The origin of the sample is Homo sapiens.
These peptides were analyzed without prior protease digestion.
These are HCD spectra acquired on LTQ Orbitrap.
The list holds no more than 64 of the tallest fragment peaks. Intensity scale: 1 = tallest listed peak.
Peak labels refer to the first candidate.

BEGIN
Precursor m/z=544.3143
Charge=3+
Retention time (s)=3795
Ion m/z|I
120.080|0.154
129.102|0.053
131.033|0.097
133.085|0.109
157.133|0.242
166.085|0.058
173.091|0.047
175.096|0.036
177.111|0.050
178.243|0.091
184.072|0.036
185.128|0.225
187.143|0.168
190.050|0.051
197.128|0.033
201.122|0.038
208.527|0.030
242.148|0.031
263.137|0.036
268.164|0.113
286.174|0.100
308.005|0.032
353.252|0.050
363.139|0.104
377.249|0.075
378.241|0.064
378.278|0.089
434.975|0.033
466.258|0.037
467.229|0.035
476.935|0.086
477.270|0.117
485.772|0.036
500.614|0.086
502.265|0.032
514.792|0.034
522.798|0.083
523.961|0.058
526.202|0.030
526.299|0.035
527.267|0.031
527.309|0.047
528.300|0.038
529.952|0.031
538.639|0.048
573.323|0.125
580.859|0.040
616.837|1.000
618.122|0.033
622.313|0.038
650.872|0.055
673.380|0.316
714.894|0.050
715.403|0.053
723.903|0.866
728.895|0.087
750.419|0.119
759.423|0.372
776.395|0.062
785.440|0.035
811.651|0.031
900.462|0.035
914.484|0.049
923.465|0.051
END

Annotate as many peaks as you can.
Imm-F = 120.08 | a2 = 157.13 | y1 = 166.09 | internal-AT = 173.09 | b2 = 185.13 | internal-IS = 201.12 | y2 = 263.14 | b3-H2O = 268.16 | b3 = 286.17 | y8++ = 466.26 | y9++ = 522.80 | prec-NH3+++ = 538.64 | y10++ = 573.32 | y11++ = 616.84 | y12++ = 673.38 | y13-H2O++ = 714.89 | y13-H2O++ isotope = 715.40 | y13++ = 723.90 | y14-H2O++ = 750.42 | y14++ = 759.42 | y7-NH3 = 785.44 | y8-NH3 = 914.48

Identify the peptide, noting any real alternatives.
LATISTLEAVRGRPF, 99%

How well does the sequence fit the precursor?
We calculate m/z 544.3140, so the error is +0.5 ppm.

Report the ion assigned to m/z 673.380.
For m/z 673.380, the assignment is y12++: the last 12 residues (ISTLEAVRGRPF), charge 2+.